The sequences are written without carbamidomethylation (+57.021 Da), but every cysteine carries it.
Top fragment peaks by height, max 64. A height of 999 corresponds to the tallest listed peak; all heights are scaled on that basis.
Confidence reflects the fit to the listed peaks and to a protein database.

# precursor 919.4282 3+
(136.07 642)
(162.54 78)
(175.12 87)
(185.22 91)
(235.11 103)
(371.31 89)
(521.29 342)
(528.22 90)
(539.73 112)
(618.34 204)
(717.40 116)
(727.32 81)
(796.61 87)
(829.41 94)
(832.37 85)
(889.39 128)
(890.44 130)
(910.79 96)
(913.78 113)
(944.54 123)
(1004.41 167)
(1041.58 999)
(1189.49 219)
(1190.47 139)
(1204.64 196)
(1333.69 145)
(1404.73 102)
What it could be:
#1 FQHDPTYDGQYAEYPNLVCLAVR 0.99
Modified residues: only the fixed ones; Theoretical neutral mass: 2755.2701 Da; Error: -2.6 ppm; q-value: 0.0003; Order not shown by the fragments: F1-D4, P5-Y7, G9-Q10, N16-L17, C19-V22
Identified fragments:
* 175.12 = y1
* 618.34 = y5
* 717.40 = y6
* 944.54 = y8
* 1041.58 = y9
* 521.29 = y9++
* 1204.64 = y10
* 1333.69 = y11
* 1404.73 = y12
* 528.22 = b4
* 889.39 = b7
* 1004.41 = b8
* 1189.49 = b10
* 235.11 = int YA
* 136.07 = imm. Y

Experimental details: For digestion, trypsin was used. Spectra from Orbitrap Exploris 480, fragmentation method HCD.